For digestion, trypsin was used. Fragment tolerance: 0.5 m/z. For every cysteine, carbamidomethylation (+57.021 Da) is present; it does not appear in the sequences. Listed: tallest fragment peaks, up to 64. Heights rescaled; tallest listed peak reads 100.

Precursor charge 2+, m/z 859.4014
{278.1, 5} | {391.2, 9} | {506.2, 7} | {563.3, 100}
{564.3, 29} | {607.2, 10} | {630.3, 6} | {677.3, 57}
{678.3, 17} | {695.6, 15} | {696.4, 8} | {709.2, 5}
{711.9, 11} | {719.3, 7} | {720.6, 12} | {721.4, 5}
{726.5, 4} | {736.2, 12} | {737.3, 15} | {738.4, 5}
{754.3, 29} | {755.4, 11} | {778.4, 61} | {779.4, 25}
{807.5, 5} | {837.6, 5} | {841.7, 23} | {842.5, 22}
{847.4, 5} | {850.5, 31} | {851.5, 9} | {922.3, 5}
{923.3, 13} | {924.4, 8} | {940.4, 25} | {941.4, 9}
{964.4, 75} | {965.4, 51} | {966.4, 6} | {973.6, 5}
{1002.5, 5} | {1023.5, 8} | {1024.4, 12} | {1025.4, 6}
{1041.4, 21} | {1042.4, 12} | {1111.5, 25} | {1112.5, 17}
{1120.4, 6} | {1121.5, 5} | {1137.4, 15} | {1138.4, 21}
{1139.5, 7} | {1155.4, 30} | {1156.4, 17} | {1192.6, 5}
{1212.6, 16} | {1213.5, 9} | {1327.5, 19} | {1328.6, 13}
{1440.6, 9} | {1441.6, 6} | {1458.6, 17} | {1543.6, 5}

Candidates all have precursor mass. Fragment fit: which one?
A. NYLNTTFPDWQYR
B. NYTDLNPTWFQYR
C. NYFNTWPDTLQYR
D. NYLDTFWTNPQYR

NYLDTFWTNPQYR, choice D.

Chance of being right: 0.99
Assigned peaks:
563.3,y4+
677.3,y5+
778.4,y6+
964.4,y7+
1111.5,y8+
1212.6,y9+
1327.5,y10+
1440.6,y11+
278.1,b2+
391.2,b3+
506.2,b4+
607.2,b5+
754.3,b6+
940.4,b7+
1041.4,b8+
1155.4,b9+
1543.6,b12+
711.9,y11-H2O++
736.2,b6-H2O+
737.3,b6-NH3+
922.3,b7-H2O+
923.3,b7-NH3+
1023.5,b8-H2O+
1024.4,b8-NH3+
1137.4,b9-H2O+
1138.4,b9-NH3+
850.5,precursor-H2O++
564.3,y4+ 13C
678.3,y5+ 13C
738.4,b6-NH3+ 13C
755.4,b6+ 13C
779.4,y6+ 13C
924.4,b7-NH3+ 13C
941.4,b7+ 13C
965.4,y7+ 13C
1025.4,b8-NH3+ 13C
1042.4,b8+ 13C
1112.5,y8+ 13C
1139.5,b9-NH3+ 13C
1156.4,b9+ 13C
1213.5,y9+ 13C
1328.6,y10+ 13C
1441.6,y11+ 13C